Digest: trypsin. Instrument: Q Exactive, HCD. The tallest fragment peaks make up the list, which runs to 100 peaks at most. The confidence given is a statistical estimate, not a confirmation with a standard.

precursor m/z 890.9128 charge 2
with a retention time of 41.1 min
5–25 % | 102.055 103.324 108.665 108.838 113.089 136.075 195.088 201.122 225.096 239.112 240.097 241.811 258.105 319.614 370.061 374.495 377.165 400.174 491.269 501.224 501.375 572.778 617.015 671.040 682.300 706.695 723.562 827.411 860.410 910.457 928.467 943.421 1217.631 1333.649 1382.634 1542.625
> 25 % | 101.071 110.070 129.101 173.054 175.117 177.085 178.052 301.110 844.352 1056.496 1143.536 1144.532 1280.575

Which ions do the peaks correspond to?
101.07: Q immonium
102.06: E immonium
110.07: H immonium
136.08: Y immonium
173.05: b(1)+
175.12: y(1)+
201.12: VT internal
225.10: HS internal
239.11: TH internal
301.11: b(2)+
400.17: b(3)+
501.22: b(4)+
844.35: y(6)+
943.42: y(7)+
1056.50: y(8)+
1143.54: y(9)+
1144.53: y(9)+ M+1
1280.58: y(10)+

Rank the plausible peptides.
(carb)-EQVTHSLVYNYNDR
P(correct): 90%